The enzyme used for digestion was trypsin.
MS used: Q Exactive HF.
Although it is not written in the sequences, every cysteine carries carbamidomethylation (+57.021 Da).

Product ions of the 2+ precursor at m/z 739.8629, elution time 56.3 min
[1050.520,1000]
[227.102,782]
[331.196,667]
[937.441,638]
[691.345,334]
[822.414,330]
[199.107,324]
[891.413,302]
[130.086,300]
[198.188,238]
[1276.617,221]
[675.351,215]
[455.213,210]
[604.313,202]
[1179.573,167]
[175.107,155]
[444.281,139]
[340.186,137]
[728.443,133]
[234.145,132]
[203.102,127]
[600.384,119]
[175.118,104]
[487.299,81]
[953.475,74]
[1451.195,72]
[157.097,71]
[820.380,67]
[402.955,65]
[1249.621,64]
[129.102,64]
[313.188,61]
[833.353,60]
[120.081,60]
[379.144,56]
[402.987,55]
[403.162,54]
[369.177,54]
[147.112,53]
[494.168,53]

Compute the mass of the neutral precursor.
1477.711 Da, found by subtracting 1.00728 from the m/z and multiplying the difference by 2.

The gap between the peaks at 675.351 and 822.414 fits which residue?
A gap of 147.063 fits phenylalanine (F), residue mass 147.068.

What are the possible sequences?
TTPEIDFACLPSK 99%

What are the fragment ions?
1050.52 → y9
227.10 → int PE
331.20 → y3
937.44 → y8
822.41 → y7
199.11 → int TP
130.09 → y1-NH3
1276.62 → y11
675.35 → y6
455.21 → int PEID
604.31 → y5
1179.57 → y10
175.11 → a2
444.28 → y4
340.19 → int PEI
234.15 → y2
203.10 → b2
129.10 → y1-H2O
313.19 → y3-H2O
120.08 → immonium F
379.14 → int FAC
147.11 → y1
494.17 → int DFAC

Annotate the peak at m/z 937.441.
The peak at m/z 937.441 is the ion y8, which here means the last 8 residues (DFACLPSK), charge 1+.

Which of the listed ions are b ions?
b2.

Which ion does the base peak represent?
Peak m/z 1050.520 -> y9: the last 9 residues (IDFACLPSK), charge 1+.

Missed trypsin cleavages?
No.